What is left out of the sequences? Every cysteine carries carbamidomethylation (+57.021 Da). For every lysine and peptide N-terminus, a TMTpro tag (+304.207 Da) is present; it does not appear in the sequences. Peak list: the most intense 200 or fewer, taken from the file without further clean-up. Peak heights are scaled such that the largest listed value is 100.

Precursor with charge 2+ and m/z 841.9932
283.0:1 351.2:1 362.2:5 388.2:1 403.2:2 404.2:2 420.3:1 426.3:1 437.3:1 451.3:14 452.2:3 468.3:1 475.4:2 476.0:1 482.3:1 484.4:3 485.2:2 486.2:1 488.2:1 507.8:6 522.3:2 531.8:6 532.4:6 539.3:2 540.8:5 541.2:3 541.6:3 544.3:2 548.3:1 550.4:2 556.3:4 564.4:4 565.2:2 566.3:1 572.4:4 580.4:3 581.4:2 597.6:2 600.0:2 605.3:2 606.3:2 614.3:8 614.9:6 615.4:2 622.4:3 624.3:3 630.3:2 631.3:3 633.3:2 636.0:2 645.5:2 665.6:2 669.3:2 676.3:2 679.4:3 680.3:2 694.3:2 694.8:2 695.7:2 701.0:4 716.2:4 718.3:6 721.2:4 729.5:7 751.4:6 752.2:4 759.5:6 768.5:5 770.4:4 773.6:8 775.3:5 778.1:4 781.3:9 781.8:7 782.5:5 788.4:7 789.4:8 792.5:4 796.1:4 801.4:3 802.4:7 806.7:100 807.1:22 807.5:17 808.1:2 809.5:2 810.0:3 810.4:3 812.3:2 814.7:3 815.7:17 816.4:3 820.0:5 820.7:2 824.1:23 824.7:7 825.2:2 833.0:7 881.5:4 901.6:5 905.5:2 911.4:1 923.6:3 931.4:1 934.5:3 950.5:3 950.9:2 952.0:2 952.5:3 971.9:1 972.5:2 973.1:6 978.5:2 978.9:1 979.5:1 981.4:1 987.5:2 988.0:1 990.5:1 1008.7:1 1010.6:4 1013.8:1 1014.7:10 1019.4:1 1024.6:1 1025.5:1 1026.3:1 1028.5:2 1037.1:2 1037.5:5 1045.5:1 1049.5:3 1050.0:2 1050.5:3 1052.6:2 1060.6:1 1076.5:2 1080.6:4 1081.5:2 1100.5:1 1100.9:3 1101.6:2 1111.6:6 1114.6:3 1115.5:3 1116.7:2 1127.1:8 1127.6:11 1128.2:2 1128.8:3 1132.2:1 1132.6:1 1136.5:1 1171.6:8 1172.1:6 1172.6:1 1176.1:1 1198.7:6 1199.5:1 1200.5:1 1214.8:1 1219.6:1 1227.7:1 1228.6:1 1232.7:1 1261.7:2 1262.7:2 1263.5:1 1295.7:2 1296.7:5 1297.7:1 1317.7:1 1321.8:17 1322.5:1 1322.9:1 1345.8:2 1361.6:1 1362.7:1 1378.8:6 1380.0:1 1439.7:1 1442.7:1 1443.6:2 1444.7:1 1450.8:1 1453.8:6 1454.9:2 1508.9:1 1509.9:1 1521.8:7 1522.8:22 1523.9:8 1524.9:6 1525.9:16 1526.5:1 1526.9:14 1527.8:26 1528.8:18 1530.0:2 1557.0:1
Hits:
1) GPLTEVLLAFYR, probability 90%
Mods: only the fixed ones; Elemental formula: C74[13C]7H128N16[15N]2O20; Calculated monoisotopic mass: 1681.9728 Da; Mass error: -0.6 ppm; Matched intensity: 10%; Protein: Mycothiol-dependent maleylpyruvate isomerase metal-binding domain-containing protein (KY5_5801, A0A291QGI3); Residues: 224-235; Precursor neutral mass: 1681.972 Da; Residues the ladder does not order: P2-L3, Y11-R12
Fragment ions: y11 = 1321.8; b8 = 1127.6; b7 = 1014.7; b5 = 802.4; y9 = 1111.6; b9 = 1198.7; b6 = 901.6; b1 = 362.2; b3 = 572.4; y4 = 556.3; y8 = 1010.6; y7 = 881.5; y5 = 669.3; b10 = 1345.8; b9 M+1 = 1199.5

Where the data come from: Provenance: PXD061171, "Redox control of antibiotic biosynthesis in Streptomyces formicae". Species: Streptomyces formicae. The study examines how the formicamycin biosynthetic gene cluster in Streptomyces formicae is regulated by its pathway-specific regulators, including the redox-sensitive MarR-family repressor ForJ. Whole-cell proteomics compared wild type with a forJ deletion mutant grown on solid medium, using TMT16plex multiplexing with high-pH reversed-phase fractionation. Experimental condition: material: whole-cell biomass; medium: SFM agar; time: 5 days growth. The digestion used trypsin. For these measurements the instrument was Orbitrap Eclipse and fragmentation was done by CID. Fragment m/z values are accurate only to about 0.5.